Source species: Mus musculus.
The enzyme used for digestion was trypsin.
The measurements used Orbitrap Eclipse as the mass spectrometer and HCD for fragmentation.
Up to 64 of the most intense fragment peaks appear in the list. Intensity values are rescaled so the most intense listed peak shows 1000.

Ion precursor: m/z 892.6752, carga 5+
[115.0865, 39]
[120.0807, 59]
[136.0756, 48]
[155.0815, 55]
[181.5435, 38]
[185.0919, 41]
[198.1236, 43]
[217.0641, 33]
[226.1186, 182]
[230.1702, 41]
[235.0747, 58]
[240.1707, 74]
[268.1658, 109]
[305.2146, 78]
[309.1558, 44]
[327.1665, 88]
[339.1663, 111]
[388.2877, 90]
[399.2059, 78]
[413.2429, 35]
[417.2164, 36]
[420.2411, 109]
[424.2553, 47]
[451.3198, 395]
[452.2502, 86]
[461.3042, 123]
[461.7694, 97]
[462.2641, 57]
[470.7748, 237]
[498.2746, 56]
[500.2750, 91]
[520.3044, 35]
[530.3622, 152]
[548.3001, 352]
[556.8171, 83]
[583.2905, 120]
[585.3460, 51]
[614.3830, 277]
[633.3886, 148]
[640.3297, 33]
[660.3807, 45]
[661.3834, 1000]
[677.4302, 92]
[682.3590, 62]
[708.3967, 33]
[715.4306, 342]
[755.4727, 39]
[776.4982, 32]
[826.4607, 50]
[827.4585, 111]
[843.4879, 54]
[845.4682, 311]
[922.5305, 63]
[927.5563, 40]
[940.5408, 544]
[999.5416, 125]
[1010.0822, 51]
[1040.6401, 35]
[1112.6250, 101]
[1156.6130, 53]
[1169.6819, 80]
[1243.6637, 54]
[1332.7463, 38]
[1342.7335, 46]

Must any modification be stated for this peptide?
Yes, this peptide has a TMTpro tag on the N-terminus, a TMTpro tag on K13, oxidation on M24 and a TMTpro tag on K31.

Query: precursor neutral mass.
It comes to 4458.340 Da, via (m/z − 1.00728) × 5.

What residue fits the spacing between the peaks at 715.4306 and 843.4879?
A gap of 128.0573 fits glutamine (Q), residue mass 128.0586.

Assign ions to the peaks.
451.3198 (y1), 614.3830 (y2), 715.4306 (y3), 843.4879 (y4), 940.5408 (y5), 470.7748 (y5^2), 1156.6130 (y7), 420.2411 (b1), 548.3001 (b2), 661.3834 (b3), 845.4682 (b5), 999.5416 (b7), 1112.6250 (b8), 1243.6637 (b9), 1342.7335 (b10), 1010.0822 (b13^2), 826.4607 (y4-NH3), 413.2429 (y4-H2O^2), 922.5305 (y5-H2O), 461.7694 (y5-H2O^2), 462.2641 (y5-NH3^2), 827.4585 (b5-H2O), 520.3044 (a2), 633.3886 (a3), 155.0815 (PG internal), 185.0919 (PS internal), 198.1236 (PQ-CO internal), 217.0641 (SM(+15.99)-H2O internal), 226.1186 (PQ internal), 235.0747 (SM(+15.99) internal), 268.1658 (PGL internal), 309.1558 (PQT-H2O internal), 327.1665 (PQT internal), 339.1663 (PSPG internal), 399.2059 (PGLM internal), 452.2502 (PSPGL internal), 498.2746 (PGLMV internal), 530.3622 (PK(+304.21) internal), 583.2905 (PSPGLM internal), 640.3297 (PQTALE internal), 677.4302 (FPK(+304.21) internal), 755.4727 (PK(+304.21)PQ internal), 776.4982 (VFPK(+304.21) internal), 927.5563 (PK(+304.21)PQTA internal), 120.0807 (Imm-F), 136.0756 (Imm-Y), 305.2146 (whole tag)

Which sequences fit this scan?
(+304.21)-DQIPSPGLMVFPK(+304.21)PQTALEYTFSM(+15.99)SEPQTYK(+304.21) (very high)

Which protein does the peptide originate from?
Sodium/potassium-transporting ATPase subunit beta-3 (Atp1b3, P97370), residues 74 to 104.